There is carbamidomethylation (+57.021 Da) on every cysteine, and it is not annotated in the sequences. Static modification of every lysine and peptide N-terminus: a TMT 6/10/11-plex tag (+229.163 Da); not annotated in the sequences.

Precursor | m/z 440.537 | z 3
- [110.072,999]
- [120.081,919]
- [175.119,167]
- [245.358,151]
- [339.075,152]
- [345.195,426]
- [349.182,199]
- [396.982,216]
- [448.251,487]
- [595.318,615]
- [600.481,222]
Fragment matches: 175.119 (y1 +R), 349.182 (y3 +SS), 448.251 (y4 +V), 595.318 (y5 +F), 345.195 (b1 +D), 110.072 (imm. H), 120.081 (imm. F)
Suggested sequence: DY[+79.9663]HFVSSR, probability 0.99
PTMs: phosphorylation on Y2; Chemical formula: C53[13C]4H84N14[15N]O19P; Monoisotopic mass: 1318.5910 Da; Species: Mus musculus

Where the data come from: The sample was prepared from Mus musculus. Urea lysis, trypsin digestion, TMT 6/10-plex labelling, pTyr IP plus IMAC, pSer/pThr motif IP, high-pH fractionation, Fe-NTA; nanoLC-MS/MS on Q Exactive Plus/HF-X Orbitrap, HCD. Conditions of this sample: method: TMT labelled, phosphopeptide enrichment, LC-MS/MS; extract: phosphotyrosine enrichment. Digestion protease: trypsin. MS2 fragmentation method: HCD.